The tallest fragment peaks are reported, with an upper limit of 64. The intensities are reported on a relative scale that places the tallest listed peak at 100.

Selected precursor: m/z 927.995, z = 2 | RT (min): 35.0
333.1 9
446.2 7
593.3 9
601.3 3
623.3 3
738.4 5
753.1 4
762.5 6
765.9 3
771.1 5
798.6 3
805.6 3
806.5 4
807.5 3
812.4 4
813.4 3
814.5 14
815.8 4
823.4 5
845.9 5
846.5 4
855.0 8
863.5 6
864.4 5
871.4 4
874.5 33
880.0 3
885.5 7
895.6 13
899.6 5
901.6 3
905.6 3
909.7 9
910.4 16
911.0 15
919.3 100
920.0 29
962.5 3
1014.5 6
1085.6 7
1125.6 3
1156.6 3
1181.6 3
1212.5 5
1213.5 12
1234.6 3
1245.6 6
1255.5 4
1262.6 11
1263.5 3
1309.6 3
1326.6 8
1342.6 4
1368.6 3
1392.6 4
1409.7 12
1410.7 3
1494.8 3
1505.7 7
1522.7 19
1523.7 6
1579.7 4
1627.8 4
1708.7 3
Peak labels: {"y3": 333.1, "y4": 446.2, "y5": 593.3, "y7": 806.5, "y8": 962.5, "y9": 1125.6, "y10": 1212.5, "y11": 1326.6, "y14": 1627.8, "y14++": 814.5, "b11": 1262.6, "b12": 1409.7, "b13": 1522.7, "b14": 1579.7, "b15": 1708.7, "y11-NH3": 1309.6, "b11-NH3": 1245.6, "b12-NH3": 1392.6, "b13-NH3": 1505.7, "a11": 1234.6, "a13": 1494.8, "precursor-H2O++": 919.3, "b11 isotope": 1263.5, "b12 isotope": 1410.7}
Suggested sequence: QVSTLNSYRNVFIGEK, 0.90
Modifications: none
Backbone bonds with an ion: 11 of 15
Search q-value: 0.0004
Measured neutral mass: 1853.975 Da
Order not shown by the fragments: Q1-V2, S3-L5, N10-V11

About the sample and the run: Recorded with CID fragmentation (instrument: Orbitrap Fusion ETD). MS2 resolution: low (0.5 m/z tolerance). Material: synthetic peptides.